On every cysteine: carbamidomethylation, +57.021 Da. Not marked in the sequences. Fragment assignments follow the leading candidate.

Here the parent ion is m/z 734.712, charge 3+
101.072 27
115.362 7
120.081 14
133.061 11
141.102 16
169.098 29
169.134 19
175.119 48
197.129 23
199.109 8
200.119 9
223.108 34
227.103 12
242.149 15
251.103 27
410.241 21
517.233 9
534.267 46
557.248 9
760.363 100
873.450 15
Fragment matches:
175.12  y1 +R
534.27  y4 +PFD
760.36  y6 +PE
873.45  y7 +L
251.10  b2 +SY
223.11  a2
141.10  int AP-CO
169.10  int AP
199.11  int PE-CO
227.10  int PE
242.15  int LQ
410.24  int PALQ
101.07  imm Q
120.08  imm F
Match: SYLSQVNGAPALQLPEPFDR
ID confidence: fairly high, 90%
Backbone bonds with an ion: 5 of 19
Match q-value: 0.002
Protein's organism: Cupriavidus necator

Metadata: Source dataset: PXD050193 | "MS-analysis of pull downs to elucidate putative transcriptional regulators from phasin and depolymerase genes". The biological material was derived from Cupriavidus necator H16. Promoter pull-down assays with crude protein extracts of a Ralstonia eutropha (Cupriavidus necator) H16-derived PHA copolymer-producing strain were used to find putative transcriptional regulators of the phasin gene phaP1 and the depolymerase genes phaZ3 and phaZ5. Extracts came from the growth phase (24 h, basal PHA) and the PHA-accumulation phase (72 h) on canola oil. Proteolysis: trypsin. The experiment used Q Exactive HF as its mass spectrometer. Multiply charged fragments may be listed at their singly charged m/z, since the data were charge-deconvoluted.